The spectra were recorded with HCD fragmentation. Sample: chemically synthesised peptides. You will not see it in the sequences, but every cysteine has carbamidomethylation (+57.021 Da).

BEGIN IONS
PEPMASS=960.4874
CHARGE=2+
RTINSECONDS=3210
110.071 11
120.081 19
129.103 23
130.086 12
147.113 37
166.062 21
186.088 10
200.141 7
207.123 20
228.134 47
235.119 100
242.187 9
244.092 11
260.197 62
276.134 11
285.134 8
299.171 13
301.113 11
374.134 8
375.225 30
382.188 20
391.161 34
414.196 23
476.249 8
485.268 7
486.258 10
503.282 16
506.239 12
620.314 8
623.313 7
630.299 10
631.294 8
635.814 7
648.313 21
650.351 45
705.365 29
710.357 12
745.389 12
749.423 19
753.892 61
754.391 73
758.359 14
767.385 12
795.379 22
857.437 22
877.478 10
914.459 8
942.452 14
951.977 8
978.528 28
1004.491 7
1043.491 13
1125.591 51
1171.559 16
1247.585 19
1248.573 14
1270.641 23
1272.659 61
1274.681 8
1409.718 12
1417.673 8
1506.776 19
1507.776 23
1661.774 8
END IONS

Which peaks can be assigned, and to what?
y1 = 147.113, y2 = 260.197, y3 = 375.225, y4 = 503.282, y5 = 650.351, y6 = 749.423, y7 = 877.478, y8 = 978.528, y9 = 1125.591, y10 = 1272.659, y11 = 1409.718, y11^2 = 705.365, y12 = 1506.776, y12^2 = 753.892, b2 = 228.134, b3 = 299.171, b4 = 414.196, b6 = 648.313, b7 = 795.379, b8 = 942.452, b9 = 1043.491, b10 = 1171.559, b11^2 = 635.814, b12 = 1417.673, y1-H2O = 129.103, y1-NH3 = 130.086, y2-H2O = 242.187, y4-H2O = 485.268, y4-NH3 = 486.258, b6-H2O = 630.299, a2 = 200.141, a6 = 620.314, a7 = 767.385, a8 = 914.459, p-NH3^2 = 951.977, internal-NA = 186.088, internal-PH-CO = 207.123, internal-PH = 235.119, internal-QD = 244.092, internal-FQ = 276.134, internal-HF = 285.134, internal-NAD = 301.113, internal-PHF = 382.188, internal-FQD = 391.161, internal-FTQV = 476.249, internal-PHFFTQ = 758.359, imm(H) = 110.071, imm(F) = 120.081, y12^2 isotope = 754.391, y12 isotope = 1507.776

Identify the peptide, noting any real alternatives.
LNADPHFFTQVFQDLK [firm]

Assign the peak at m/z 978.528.
The peak at m/z 978.528 is the ion y8, which here means the last 8 residues (TQVFQDLK), charge 1+.

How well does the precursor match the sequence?
Against the calculated m/z of 960.4862, the error is +1.3 ppm.